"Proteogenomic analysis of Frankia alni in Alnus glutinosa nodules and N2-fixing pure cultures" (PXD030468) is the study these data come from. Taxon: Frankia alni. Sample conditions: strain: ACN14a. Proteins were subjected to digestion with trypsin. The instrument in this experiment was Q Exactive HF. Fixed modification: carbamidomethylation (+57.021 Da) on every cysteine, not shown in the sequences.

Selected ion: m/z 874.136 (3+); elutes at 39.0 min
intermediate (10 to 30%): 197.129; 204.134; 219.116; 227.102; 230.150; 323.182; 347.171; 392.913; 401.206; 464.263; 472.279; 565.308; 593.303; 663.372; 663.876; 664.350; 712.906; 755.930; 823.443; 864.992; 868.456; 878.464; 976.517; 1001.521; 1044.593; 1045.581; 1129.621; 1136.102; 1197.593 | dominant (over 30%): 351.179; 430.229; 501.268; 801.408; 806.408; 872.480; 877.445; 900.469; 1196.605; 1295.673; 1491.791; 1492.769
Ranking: {"AAAHIEAHVTKPVVGYVAGFTAPEGK": "secure, 99%"}
PTMs: none; Elemental formula: C120H186N32O34; Matched intensity: 82%; Bonds covered: 16 of 25; Taxon: Frankia alni
Ions assigned:
| m/z | ion |
|---|---|
| 430.229 | y4 |
| 1491.791 | y15 |
| 877.445 | y9 |
| 1196.605 | y12 |
| 351.179 | b4 |
| 1295.673 | y13 |
| 806.408 | y8 |
| 501.268 | y5 |
| 801.408 | b8 |
| 900.469 | b9 |
| 872.480 | b17^2 |
| 197.129 | internal-PV |
| 1129.621 | b11 |
| 976.517 | y10 |
| 204.134 | y2 |
| 712.906 | b14^2 |
| 664.350 | b7 |
| 565.308 | b11^2 |
| 464.263 | b5 |
| 1136.102 | b23-17^2 |
| 663.876 | b13^2 13C |
| 593.303 | b6 |
| 663.372 | b13^2 |
| 323.182 | a4 |
| 1001.521 | b10 |
| 401.206 | b8^2 |
| 868.456 | precursor-17^3 |
| 230.150 | internal-TK |
| 227.102 | internal-PE |